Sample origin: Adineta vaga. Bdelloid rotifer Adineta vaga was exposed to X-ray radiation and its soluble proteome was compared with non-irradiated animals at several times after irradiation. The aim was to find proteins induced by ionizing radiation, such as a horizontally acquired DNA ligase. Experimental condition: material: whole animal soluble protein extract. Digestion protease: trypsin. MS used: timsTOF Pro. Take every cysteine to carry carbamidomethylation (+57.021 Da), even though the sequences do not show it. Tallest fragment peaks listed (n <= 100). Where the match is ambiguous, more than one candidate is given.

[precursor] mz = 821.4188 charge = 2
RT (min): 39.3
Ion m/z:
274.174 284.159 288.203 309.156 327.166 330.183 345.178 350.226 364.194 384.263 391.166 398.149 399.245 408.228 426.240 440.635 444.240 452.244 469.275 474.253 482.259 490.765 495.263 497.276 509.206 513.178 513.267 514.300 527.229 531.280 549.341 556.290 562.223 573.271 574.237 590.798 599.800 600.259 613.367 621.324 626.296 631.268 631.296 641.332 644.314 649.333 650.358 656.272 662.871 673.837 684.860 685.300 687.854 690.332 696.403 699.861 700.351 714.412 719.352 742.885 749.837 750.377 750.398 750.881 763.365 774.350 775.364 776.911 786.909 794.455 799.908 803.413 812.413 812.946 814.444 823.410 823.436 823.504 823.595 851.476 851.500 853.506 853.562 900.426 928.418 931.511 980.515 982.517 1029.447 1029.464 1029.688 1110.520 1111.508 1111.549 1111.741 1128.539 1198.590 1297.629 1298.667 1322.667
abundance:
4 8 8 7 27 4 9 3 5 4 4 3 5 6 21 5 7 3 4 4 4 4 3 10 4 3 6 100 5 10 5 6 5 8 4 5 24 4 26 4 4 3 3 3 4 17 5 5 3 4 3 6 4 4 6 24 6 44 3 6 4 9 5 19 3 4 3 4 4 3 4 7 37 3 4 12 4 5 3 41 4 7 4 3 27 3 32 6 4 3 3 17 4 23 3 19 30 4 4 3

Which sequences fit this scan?
AATTVSMEHTVPELR (confident)

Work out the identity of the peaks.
{"514.300": "y4", "714.412": "y6", "851.476": "y7", "812.413": "precursor-H2O²⁺", "980.515": "y8", "1198.590": "y10", "327.166": "b4-H2O", "928.418": "b9", "613.367": "y5", "699.861": "y12²⁺", "599.800": "y10²⁺", "1111.549": "y9", "426.240": "y7²⁺", "1128.539": "b11", "1110.520": "b11-H2O", "649.333": "y11²⁺", "531.280": "b6", "497.276": "y4-NH3", "750.377": "y13²⁺", "345.178": "b4", "288.203": "y2", "444.240": "b5", "513.267": "b6-H2O", "696.403": "y6-H2O", "556.290": "y9²⁺", "590.798": "y10-H2O²⁺", "644.314": "b7-H2O", "490.765": "y8²⁺", "900.426": "a9", "1029.464": "b10", "398.149": "int(MEH)"}

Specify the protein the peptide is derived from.
Protein-serine/threonine phosphatase (EDS130_LOCUS5323, A0A813TCS7, Adineta ricciae), residues 1438 to 1452; it is shared, with other genes numbering 2.

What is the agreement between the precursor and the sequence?
The theoretical value, m/z 821.4169, yields a relative error of +2.3 ppm.